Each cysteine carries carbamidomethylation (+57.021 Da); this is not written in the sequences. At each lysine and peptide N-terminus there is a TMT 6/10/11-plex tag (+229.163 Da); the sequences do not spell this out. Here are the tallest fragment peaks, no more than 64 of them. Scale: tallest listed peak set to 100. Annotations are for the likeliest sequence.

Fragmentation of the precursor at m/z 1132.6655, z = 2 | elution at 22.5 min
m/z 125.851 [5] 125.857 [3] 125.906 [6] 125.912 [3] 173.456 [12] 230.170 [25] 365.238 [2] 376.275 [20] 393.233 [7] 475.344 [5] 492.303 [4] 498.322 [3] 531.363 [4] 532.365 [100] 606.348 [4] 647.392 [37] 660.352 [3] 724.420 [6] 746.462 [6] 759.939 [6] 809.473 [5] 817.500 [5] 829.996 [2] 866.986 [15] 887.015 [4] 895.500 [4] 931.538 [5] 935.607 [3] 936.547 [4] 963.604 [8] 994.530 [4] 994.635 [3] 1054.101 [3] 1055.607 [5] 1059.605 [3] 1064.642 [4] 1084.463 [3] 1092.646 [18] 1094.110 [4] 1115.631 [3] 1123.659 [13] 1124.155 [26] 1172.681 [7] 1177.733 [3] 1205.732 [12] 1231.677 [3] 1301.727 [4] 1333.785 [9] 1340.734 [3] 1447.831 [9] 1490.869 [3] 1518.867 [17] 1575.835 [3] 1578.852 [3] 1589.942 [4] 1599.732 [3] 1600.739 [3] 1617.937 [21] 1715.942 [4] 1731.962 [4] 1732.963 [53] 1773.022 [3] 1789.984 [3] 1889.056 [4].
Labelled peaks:
376.28 → y1 +K
475.34 → y2 +V
532.37 → y3 +G
647.39 → y4 +N(deam)
746.46 → y5 +V
817.50 → y6 +A
931.54 → y7 +N
1059.61 → y8 +Q
1172.68 → y9 +I
1301.73 → y10 +E
830.00 → y11(2+) +K
1773.02 → y12 +N
887.02 → y12(2+)
936.55 → y13(2+) +V
393.23 → b1 +Y
492.30 → b2 +V
606.35 → b3 +N
963.60 → b4 +K
1092.65 → b5 +E
1205.73 → b6 +I
1333.79 → b7 +Q
1447.83 → b8 +N
724.42 → b8(2+)
1518.87 → b9 +A
759.94 → b9(2+)
1617.94 → b10 +V
809.47 → b10(2+)
1732.96 → b11 +N(deam)
866.99 → b11(2+)
1789.98 → b12 +G
895.50 → b12(2+)
1889.06 → b13 +V
1715.94 → b11-NH3
365.24 → a1
935.61 → a4
1177.73 → a6
1490.87 → a9
1589.94 → a10
1123.66 → prec-H2O(2+)
1124.16 → prec-NH3(2+)
230.17 → tag ion
Assignment: YVNKEIQNAVN(deam)GVK
Probability correct: 99%
Modified residues: deamidation on N11 | Calculated mass: 2263.3145 Da | Error: +0.9 ppm | Explained intensity: 85% | Cleavages seen: 13 of 13 | Protein: Clusterin (CLU, P10909) | Measured neutral mass: 2263.316 Da | Stretches of unproven order: none

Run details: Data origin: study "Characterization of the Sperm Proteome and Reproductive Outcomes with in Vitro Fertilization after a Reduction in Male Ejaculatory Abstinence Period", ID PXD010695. Sample species: Homo sapiens. Experimental condition: material: sperm from semen; clinical group: normal. Digestion protease: trypsin. The fragmentation method was HCD, and the measurements were made on Orbitrap Fusion.